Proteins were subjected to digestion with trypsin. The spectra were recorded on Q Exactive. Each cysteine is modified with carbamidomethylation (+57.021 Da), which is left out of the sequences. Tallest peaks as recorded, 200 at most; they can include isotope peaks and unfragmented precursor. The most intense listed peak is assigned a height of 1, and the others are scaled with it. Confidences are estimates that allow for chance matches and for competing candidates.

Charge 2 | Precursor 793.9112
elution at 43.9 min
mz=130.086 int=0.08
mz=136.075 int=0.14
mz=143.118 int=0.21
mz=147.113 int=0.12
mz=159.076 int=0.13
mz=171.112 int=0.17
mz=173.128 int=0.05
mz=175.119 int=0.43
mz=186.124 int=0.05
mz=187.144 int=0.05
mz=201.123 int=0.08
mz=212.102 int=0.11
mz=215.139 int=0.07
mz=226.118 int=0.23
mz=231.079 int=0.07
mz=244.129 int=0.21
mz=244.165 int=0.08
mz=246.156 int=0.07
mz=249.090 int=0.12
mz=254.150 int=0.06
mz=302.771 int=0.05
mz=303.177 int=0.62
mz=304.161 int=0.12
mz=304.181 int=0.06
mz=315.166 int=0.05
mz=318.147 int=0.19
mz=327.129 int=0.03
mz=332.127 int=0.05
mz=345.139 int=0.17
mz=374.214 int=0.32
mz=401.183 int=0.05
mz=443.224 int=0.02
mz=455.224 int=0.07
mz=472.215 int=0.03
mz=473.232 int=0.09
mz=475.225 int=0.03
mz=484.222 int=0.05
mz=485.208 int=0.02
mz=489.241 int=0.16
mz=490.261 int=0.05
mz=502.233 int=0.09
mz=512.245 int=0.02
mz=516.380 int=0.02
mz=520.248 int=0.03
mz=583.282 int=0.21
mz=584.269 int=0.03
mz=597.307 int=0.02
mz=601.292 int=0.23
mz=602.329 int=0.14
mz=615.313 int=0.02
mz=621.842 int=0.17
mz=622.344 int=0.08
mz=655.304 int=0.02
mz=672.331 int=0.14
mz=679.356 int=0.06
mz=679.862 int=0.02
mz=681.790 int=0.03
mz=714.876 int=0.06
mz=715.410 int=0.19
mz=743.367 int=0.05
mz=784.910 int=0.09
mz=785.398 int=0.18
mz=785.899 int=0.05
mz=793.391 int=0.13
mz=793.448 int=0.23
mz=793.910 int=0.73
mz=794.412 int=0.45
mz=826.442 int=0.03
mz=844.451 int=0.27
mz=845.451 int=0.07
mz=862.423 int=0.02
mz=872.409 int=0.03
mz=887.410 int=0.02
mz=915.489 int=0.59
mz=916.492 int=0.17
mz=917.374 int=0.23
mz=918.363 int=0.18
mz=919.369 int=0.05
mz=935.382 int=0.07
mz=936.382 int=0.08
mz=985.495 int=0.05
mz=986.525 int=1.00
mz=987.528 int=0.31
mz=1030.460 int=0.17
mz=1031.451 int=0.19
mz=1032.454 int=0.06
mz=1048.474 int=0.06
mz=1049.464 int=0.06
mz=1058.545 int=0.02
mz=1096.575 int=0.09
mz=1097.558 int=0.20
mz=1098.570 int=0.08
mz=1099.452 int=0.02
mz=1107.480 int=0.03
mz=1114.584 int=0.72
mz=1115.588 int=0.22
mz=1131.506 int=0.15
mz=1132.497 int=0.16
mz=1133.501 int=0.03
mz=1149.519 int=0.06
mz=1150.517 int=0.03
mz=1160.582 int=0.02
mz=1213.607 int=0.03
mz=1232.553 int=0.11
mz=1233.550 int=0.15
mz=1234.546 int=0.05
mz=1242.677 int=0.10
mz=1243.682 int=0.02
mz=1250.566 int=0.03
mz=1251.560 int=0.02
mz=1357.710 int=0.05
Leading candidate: ASADKQAAELIDQAR 99%
Calculated monoisotopic mass: 1585.8060 Da
Mass error: +1.2 ppm
Peak annotations: b2 at 159.076 | y1 at 175.119 | b3-H2O at 212.102 | DK internal at 244.129 | y2 at 246.156 | ADK internal at 315.166 | b4-H2O at 327.129 | b4 at 345.139 | y3 at 374.214 | ADKQ internal at 443.224 | b5-H2O at 455.224 | y4-NH3 at 472.215 | b5 at 473.232 | y4 at 489.241 | b6-H2O at 583.282 | b6-NH3 at 584.269 | b6 at 601.292 | y5 at 602.329 | y11 2+ at 621.842 | y11 2+ isotope at 622.344 | b7-NH3 at 655.304 | b7 at 672.331 | y12 2+ at 679.356 | y12 2+ isotope at 679.862 | y13 2+ at 714.876 | y6 at 715.410 | b8 at 743.367 | precursor-H2O 2+ at 784.910 | precursor-NH3 2+ at 785.398 | precursor-NH3 2+ isotope at 785.899 | precursor 2+ at 793.910 | precursor 2+ isotope at 794.412 | y7-H2O at 826.442 | y7 at 844.451 | y7 isotope at 845.451 | b9 at 872.409 | y8 at 915.489 | y8 isotope at 916.492 | b10 at 985.495 | y9 at 986.525 | y9 isotope at 987.528 | y10-H2O at 1096.575 | y10-NH3 at 1097.558 | y10-NH3 isotope at 1098.570 | y10 at 1114.584 | y10 isotope at 1115.588 | b12 at 1213.607 | y11 at 1242.677 | y11 isotope at 1243.682 | y12 at 1357.710